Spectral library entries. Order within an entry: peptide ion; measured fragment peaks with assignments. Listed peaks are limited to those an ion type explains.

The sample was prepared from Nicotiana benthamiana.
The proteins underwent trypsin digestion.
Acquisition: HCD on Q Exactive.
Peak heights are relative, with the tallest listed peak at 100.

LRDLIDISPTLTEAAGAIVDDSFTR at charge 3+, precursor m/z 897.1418
173.128	7	IS-CO internal
175.119	16	y1
187.143	8	TL-CO internal
197.128	9	TL-H2O internal
199.181	10	LI-CO internal
201.122	19	IS internal
215.139	9	TL internal
227.174	8	LI internal
229.118	11	DL internal
242.150	9	GAI internal
284.197	6	AIV internal
302.134	10	TEA internal
510.268	21	y4
611.390	15	b5
625.291	18	y5
660.877	15	b12-H2O(2+)
725.398	9	b13-H2O(2+)
726.415	19	b6
740.323	27	y6
833.944	8	b16(2+)
839.507	22	b7
926.536	37	b8
952.466	49	y8
1023.512	29	y9
1080.525	100	y10
1106.611	10	b10-H2O
1124.633	10	b10
1151.570	46	y11
1222.600	26	y12
1351.648	13	y13
1452.713	15	y14
Assignment confidence: 0.99